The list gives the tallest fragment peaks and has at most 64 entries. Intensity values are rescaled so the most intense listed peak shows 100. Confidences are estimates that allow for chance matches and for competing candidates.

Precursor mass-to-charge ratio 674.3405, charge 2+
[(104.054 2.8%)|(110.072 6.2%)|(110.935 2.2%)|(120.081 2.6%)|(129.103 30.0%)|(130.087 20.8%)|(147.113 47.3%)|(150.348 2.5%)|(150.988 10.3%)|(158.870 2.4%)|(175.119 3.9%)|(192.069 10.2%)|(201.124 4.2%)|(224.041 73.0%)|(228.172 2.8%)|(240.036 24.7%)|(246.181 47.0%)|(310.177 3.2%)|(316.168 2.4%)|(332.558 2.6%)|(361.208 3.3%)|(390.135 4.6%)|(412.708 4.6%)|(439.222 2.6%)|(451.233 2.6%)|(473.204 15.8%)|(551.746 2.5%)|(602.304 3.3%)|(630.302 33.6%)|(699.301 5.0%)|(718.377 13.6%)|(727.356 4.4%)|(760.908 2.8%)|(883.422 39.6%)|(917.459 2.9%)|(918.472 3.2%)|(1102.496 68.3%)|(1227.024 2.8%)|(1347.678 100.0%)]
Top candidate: MNRVEPPYDVK (99%)
Precursor mass error: +0.9 ppm; Share of listed intensity explained: 65%; Bond coverage: 6 of 10; Measured neutral mass: 1346.666 Da
Peak labels: 147.113 [y1 +K] | 246.181 [y2 +V] | 361.208 [y3 +D] | 718.377 [y6 +PPY] | 630.302 [b5] | 727.356 [b6 +P] | 412.708 [b7^2 +P] | 1102.496 [b9 +YD] | 129.103 [y1-18] | 130.087 [y1-17] | 228.172 [y2-18] | 602.304 [a5] | 1347.678 [prec] | 473.204 [int. PPYD] | 104.054 [M immonium]

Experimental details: The sample material stems from Bacillus subtilis subsp. subtilis str. 168. Sample conditions: strain: 168. Digested with trypsin. Spectra were acquired on Q Exactive.